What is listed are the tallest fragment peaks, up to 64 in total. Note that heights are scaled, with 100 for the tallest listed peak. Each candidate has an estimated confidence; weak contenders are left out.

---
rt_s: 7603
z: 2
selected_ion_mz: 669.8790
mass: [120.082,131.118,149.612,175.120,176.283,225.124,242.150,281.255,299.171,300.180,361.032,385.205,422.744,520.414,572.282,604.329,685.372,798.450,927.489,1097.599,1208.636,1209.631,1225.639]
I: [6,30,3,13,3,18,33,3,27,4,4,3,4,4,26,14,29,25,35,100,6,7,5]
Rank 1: IQGLELLSYFR
P(correct): 0.99
Precursor mass error: +6.8 ppm
Source protein: T cell receptor beta, variable 15 (Trbv15, A0A0A6YYE3)
Residues: 59-69
Taxon: Mus musculus
Measured neutral mass: 1337.743 Da
Interpreted peaks: Imm-F 120.082, y1 175.120, b2-NH3 225.124, b2 242.150, b3 299.171, y4 572.282, y10-H2O²⁺ 604.329, y5 685.372, y6 798.450, y7 927.489, y9 1097.599, y10-NH3 1208.636, y10-NH3 isotope 1209.631, y10 1225.639

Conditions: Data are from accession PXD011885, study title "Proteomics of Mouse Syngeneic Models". organism=Mus musculus. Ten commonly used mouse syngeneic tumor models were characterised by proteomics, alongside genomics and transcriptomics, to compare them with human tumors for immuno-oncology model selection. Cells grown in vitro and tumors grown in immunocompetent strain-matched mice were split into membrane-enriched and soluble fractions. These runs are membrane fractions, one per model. Recorded for this sample: strain: EL4; tumor type: T cell lymphoma; extract: membrane-enriched fraction. Proteolysis: trypsin. MS/MS on Q Exactive, fragmentation by HCD.